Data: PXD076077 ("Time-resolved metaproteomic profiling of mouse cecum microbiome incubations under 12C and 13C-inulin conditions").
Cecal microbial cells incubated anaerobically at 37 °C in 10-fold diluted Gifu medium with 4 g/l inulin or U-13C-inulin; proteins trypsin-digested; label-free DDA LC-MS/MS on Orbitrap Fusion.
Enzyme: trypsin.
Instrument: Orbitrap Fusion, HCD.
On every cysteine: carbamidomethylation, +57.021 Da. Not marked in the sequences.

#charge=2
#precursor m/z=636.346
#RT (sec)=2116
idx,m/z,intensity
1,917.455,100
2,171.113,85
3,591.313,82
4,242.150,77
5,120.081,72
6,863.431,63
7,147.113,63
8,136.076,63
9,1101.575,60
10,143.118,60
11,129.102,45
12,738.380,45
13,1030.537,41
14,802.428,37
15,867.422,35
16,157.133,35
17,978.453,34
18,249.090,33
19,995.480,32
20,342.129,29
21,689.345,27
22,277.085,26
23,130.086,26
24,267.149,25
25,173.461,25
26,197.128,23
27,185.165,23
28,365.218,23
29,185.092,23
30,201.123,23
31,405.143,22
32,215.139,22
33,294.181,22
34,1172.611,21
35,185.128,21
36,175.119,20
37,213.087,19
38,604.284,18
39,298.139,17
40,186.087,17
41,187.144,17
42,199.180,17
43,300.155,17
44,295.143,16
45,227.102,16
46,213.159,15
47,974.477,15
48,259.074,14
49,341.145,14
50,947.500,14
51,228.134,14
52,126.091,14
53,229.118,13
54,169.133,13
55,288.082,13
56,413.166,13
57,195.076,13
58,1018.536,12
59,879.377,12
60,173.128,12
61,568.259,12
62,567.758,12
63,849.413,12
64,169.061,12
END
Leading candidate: VAALDLNEEAVK, 99%
PTMs: none; Chemical formula: C55H94N14O20; Theoretical neutral mass: 1270.6769 Da; Backbone bonds with an ion: 7 of 11; Observed mass: 1270.677 Da; Order taken from the database: N7-V11
Fragment annotation: 129.102 y1-H2O+ | 130.086 y1-NH3+ | 143.118 a2+ | 147.113 y1+ | 171.113 b2+ | 242.150 b3+ | 300.155 internal ALD | 689.345 y6+ | 802.428 y7+ | 917.455 y8+ | 1030.537 y9+ | 1101.575 y10+ | 1172.611 y11+
Probably mixed in: M[Oxidation]EQEFPEAFK/2 at m/z 636.28, with 277.085 b2+ | 294.181 y2+ | 365.218 y3+ | 405.143 b3+ | 591.313 y5+ | 738.380 y6+ | 867.422 y7+ | 995.480 y8+